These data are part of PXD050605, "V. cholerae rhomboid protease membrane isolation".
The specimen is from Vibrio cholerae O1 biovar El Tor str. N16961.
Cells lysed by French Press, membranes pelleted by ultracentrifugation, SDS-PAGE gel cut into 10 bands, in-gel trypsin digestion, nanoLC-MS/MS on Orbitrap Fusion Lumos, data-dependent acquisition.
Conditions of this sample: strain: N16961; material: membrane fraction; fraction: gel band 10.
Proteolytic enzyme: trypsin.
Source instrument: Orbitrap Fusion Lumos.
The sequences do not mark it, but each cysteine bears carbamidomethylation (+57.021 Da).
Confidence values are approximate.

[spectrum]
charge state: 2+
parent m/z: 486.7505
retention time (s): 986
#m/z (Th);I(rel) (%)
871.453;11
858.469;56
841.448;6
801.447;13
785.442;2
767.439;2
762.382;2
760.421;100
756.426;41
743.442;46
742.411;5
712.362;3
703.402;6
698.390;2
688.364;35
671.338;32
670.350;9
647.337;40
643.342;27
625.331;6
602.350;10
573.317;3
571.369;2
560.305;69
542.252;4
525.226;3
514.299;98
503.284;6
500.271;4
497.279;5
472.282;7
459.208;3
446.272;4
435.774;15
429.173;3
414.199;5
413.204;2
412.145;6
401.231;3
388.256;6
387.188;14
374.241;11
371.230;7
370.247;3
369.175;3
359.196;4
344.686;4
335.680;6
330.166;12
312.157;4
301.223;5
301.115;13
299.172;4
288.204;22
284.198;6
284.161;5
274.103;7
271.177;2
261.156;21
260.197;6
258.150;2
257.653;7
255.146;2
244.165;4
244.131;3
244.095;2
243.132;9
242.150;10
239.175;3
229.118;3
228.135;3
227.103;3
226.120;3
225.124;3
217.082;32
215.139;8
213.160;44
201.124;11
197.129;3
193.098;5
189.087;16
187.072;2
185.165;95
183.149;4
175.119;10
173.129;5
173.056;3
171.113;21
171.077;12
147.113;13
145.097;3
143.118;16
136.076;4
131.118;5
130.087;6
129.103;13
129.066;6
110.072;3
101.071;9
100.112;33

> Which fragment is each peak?
175.119 y1, 288.204 y2, 514.299 y4, 257.653 y4^2, 643.342 y5, 756.426 y6, 871.453 y7, 217.082 b2, 330.166 b3, 459.208 b4, 271.177 y2-NH3, 625.331 y5-H2O, 312.157 b3-H2O, 189.087 a2

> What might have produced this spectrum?
TDLEPEIR, probability 90%
Further peaks fit a co-eluting peptide: LGLQGDQIK/2 at m/z 486.28, with 147.113 y1, 171.113 b2, 260.197 y2, 284.198 b3, 388.256 y3, 503.284 y4, 560.305 y5, 688.364 y6, 712.362 b7, 801.447 y7, 858.469 y8